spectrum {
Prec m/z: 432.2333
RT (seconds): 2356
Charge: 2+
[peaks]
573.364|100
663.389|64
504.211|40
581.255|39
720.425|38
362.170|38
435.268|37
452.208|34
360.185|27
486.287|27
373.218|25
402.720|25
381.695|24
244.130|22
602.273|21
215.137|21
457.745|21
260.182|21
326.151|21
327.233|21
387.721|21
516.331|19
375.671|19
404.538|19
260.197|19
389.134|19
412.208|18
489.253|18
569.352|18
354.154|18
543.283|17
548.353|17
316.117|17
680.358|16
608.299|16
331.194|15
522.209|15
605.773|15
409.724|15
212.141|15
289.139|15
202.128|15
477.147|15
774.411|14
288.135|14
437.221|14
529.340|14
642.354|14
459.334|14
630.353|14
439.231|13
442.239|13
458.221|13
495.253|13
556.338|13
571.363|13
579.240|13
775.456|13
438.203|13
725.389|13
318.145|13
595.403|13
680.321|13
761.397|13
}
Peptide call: AEDLFLR [high, 90%]
Modifications: none
Chemical formula: C39H62N10O12
Theoretical neutral mass: 862.4549 Da
Share of listed intensity explained: 11%
Bonds covered: 3 of 6
Residues the ladder does not order: A1-E2, F5-R7
Ions assigned: 316.117 -> b3 | 435.268 -> y3 | 548.353 -> y4 | 663.389 -> y5 | 774.411 -> y6-H2O

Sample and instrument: The specimen is from Phocaeicola dorei CL02T00C15. Digestion: trypsin. Recorded on timsTOF Pro.